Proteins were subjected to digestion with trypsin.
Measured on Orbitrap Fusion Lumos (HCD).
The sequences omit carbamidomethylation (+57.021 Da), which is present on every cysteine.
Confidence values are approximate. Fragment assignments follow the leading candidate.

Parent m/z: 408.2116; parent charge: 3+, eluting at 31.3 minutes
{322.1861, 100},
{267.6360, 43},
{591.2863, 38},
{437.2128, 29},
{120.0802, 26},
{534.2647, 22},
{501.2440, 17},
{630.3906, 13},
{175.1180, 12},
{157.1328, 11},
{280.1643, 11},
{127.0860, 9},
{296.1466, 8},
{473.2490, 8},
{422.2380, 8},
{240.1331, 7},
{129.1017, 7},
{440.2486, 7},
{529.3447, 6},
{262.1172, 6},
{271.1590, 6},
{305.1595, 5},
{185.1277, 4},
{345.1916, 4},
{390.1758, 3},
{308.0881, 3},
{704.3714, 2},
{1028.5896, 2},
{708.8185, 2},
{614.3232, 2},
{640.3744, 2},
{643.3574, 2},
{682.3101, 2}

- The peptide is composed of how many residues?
  11 residues long.

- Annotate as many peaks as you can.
  175.1180 y1 +R, 322.1861 y2 +F, 437.2128 y3 +D, 534.2647 y4 +P, 267.6360 y4²⁺, 591.2863 y5 +G, 296.1466 y5²⁺, 704.3714 y6 +L, 305.1595 y2-NH3, 240.1331 b2-H2O, 501.2440 b5-H2O, 614.3232 b6-H2O, 262.1172 GGF internal, 120.0802 F immonium

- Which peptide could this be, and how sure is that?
  EKGGFLGPDFR - 99%

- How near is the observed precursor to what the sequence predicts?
  The computed m/z is 408.2120; the error is therefore -1.0 ppm.

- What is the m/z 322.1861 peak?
  m/z 322.1861 is identified as y2, representing the last 2 residues (FR), charge 1+.

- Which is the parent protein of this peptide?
  NADH ubiquinone oxidoreductase 20 kDa subunit (MSMEI_2206, I7G634), residues 138 to 148.